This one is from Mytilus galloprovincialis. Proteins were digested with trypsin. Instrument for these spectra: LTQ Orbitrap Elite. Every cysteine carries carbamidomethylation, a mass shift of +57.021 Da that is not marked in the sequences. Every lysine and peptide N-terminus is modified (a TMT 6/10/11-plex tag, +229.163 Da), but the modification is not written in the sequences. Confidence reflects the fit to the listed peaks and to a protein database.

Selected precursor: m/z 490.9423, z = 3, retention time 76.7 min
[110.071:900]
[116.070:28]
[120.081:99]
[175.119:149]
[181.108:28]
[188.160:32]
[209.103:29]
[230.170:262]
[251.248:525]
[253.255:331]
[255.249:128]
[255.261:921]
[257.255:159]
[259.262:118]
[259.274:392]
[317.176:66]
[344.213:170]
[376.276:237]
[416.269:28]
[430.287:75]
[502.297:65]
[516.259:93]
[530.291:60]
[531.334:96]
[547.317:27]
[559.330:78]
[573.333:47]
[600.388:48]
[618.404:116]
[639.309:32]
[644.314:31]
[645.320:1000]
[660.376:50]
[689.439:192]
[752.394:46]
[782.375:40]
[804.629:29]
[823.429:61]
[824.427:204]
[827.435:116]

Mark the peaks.
110.07 Imm-H; 230.17 cleaved tag; 344.21 b1; 376.28 y1; 502.30 a2; 530.29 b2; 600.39 y3-18; 618.40 y3; 645.32 b3; 689.44 y4; 782.38 b4

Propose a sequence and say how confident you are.
NWDHAEIK
Confidence: 98%

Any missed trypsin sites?
No, none.

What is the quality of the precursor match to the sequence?
Computed m/z 490.9417, giving +1.2 ppm error.

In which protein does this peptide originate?
PFL domain-containing protein (MGAL_10B084225, A0A8B6H7L8), residues 714 to 721.